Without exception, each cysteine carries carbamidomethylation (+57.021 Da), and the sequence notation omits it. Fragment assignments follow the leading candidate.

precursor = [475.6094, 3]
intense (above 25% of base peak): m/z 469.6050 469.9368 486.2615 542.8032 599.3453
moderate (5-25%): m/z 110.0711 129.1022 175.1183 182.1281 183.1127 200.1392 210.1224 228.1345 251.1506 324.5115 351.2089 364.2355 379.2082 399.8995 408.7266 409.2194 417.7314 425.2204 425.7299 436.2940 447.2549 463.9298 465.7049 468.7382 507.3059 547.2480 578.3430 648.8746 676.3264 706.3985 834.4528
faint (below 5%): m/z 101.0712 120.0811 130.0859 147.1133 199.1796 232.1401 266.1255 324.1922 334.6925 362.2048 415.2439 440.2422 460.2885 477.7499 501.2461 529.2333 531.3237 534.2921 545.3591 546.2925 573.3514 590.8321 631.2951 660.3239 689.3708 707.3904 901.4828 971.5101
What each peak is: y1 +R at 175.1183; y2 +G at 232.1401; y3 +F at 379.2082; y4 +K at 507.3059; y5 +A at 578.3430; y6 +Q at 706.3985; y7 +Q at 834.4528; y7++ at 417.7314; y8 +H at 971.5101; y8++ at 486.2615; y9++ +L at 542.8032; y9+++ at 362.2048; y10++ +L at 599.3453; y10+++ at 399.8995; y11++ +V at 648.8746; b2 +QV at 228.1345; y6-NH3 at 689.3708; y7-NH3++ at 409.2194; y8-NH3++ at 477.7499; y9-NH3++ at 534.2921; y10-NH3++ at 590.8321; b2-H2O at 210.1224; b3-NH3 at 324.1922; b4-H2O at 436.2940; b5-H2O at 573.3514; b6-H2O++ at 351.2089; b8-NH3 at 901.4828; a1 at 101.0712; a2 at 200.1392; parent-H2O+++ at 469.6050; parent-NH3+++ at 469.9368; internal LH at 251.1506; internal HQ at 266.1255; internal LLH at 364.2355; immonium H at 110.0711; immonium F at 120.0811
Top hit: QVLLHQQAKFGR
How sure: 99%
Not ruled out: none
Mass error: +1.1 ppm
Explained intensity: 74%
Bond coverage: 11 of 11
Species: Homo sapiens
Residues the ladder does not order: none

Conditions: In terms of species, the sample is from Homo sapiens. Proteolytic enzyme: trypsin. Note that fragmentation was by HCD.